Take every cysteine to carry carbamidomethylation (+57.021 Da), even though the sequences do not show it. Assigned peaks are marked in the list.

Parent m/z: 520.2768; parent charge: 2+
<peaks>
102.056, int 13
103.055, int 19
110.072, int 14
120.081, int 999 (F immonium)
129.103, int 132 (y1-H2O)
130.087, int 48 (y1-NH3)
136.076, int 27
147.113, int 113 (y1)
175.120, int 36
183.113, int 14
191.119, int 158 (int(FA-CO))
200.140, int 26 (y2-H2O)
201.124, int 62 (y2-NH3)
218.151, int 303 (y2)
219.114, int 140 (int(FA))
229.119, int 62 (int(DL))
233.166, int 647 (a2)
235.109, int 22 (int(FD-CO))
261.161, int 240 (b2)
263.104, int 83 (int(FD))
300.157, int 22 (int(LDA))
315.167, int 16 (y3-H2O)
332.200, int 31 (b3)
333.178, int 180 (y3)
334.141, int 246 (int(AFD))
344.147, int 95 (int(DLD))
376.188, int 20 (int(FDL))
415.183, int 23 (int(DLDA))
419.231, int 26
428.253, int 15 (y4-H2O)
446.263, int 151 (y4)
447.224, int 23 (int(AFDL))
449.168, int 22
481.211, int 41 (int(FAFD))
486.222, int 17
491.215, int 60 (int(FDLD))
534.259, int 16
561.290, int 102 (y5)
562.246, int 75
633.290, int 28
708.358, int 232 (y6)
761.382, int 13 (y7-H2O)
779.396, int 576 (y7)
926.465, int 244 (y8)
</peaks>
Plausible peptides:
1. IFAFDLDAK	secure
Formula: C50H74N10O14
Precursor mass error: +0.4 ppm
Share of listed intensity explained: 94%
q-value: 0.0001
Source protein: 28S rRNA (cytosine-C(5))-methyltransferase (NSUN5, Q96P11)
Protein positions: 254-262
Residues whose order the peaks leave open: none

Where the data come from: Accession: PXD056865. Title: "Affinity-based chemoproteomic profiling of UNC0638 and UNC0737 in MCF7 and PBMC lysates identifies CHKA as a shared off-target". The biological source of the sample is Homo sapiens. Recorded for this sample: strain: MCF7; material: whole cell lysate; extract: affinity pull-down on immobilised UNC0965 (biotinylated UNC0638). Cleaved with trypsin. MS instrument: Q Exactive. Note that fragments of known charge are reported as if singly charged.